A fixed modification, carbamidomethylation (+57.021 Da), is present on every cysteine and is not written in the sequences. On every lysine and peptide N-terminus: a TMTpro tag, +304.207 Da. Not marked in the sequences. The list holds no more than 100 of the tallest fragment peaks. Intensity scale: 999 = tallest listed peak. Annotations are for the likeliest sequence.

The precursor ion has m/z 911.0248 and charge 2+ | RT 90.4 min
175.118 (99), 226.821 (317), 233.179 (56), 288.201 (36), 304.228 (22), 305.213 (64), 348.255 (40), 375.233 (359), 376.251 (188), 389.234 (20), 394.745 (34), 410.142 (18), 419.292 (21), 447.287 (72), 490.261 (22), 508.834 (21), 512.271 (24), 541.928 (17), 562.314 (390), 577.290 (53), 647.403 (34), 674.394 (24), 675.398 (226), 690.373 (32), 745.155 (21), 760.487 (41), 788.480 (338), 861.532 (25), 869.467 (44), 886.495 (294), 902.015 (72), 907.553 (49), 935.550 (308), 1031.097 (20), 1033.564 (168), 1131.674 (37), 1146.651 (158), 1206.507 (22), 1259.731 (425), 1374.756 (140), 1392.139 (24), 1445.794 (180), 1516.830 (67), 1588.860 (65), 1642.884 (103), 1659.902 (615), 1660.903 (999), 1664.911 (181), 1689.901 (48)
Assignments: y1 (175.118) | y2 (288.201) | y3 (375.233) | y4 (490.261) | y5 (577.290) | y6 (690.373) | y8 (886.495) | y9 (1033.564) | y10 (1146.651) | y11 (1259.731) | y12 (1374.756) | y13 (1445.794) | b1 (376.251) | b2 (447.287) | b3 (562.314) | b4 (675.398) | b5 (788.480) | b6 (935.550) | b8 (1131.674) | y8-NH3 (869.467) | a1 (348.255) | a2 (419.292) | a4 (647.403) | a5 (760.487) | a6 (907.553) | prec-H2O^2 (902.015) | int. PVISD (512.271) | intact tag (305.213)
Ranking:
* AADILFPVISDSIR: 0.99
Mods: only the fixed ones
Chemical formula: C77[13C]7H138N18[15N]2O24
Monoisotopic mass: 1820.0368 Da
Cleavages seen: 12 of 13
Measured neutral mass: 1820.035 Da

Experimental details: The proteins underwent trypsin digestion. Instrument | Orbitrap Fusion Lumos.